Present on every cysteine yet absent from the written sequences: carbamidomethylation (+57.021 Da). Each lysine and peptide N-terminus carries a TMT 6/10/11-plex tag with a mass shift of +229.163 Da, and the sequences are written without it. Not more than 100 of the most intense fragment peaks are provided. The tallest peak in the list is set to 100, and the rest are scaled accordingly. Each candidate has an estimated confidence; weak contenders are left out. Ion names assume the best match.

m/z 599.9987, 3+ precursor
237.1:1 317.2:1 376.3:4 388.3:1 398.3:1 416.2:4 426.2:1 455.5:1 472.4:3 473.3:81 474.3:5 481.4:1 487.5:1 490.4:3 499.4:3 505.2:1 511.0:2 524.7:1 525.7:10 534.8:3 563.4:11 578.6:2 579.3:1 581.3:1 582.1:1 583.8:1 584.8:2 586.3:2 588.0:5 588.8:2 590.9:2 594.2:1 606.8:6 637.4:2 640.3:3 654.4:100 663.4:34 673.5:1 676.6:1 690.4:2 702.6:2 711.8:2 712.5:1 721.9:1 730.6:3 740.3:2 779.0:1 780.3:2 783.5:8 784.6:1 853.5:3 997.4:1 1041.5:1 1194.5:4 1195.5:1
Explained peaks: [(376.3, "y1 +K"), (473.3, "y2 +P"), (586.3, "y3 +L"), (730.6, "y5 +GS"), (690.4, "b4"), (853.5, "b5 +Y"), (499.4, "b7++ +GS"), (534.8, "b8++ +A"), (563.4, "b9++ +G"), (606.8, "b10++ +S"), (663.4, "b11++ +L"), (783.5, "y6-H2O"), (490.4, "b7-H2O++"), (525.7, "b8-H2O++"), (1194.5, "b10-H2O"), (654.4, "b11-H2O++"), (474.3, "y2 13C"), (784.6, "y6-H2O 13C"), (1195.5, "b10-H2O 13C")]
Ranking:
* PEYAYGSAGSLPK (confidence 99%)
Chemical formula: C77[13C]8H130N16[15N]2O24
Backbone bonds with an ion: 8 of 12
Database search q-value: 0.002
Source protein: Peptidyl-prolyl cis-trans isomerase FKBP5 (FKBP5, Q13451)
Position in protein: 109-121
Protein's organism: Homo sapiens
Order not fixed by the main ion series: P1-A4, G6-S7

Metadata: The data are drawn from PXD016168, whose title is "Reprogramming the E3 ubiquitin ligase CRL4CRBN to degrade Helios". Derived from Homo sapiens. Sample conditions: run type: fraction series; strain: Jurkat; material: cells; health: T-cell acute lymphoblastic leukemia cell line; time: 4 hours; tmt channels: vehicle (DMSO) x3, ALV1 1 µM, ALV2 1 µM; fraction: 3. The sample was digested using trypsin. These are CID spectra acquired on Orbitrap Fusion Lumos. Fragment tolerance: 0.5 m/z.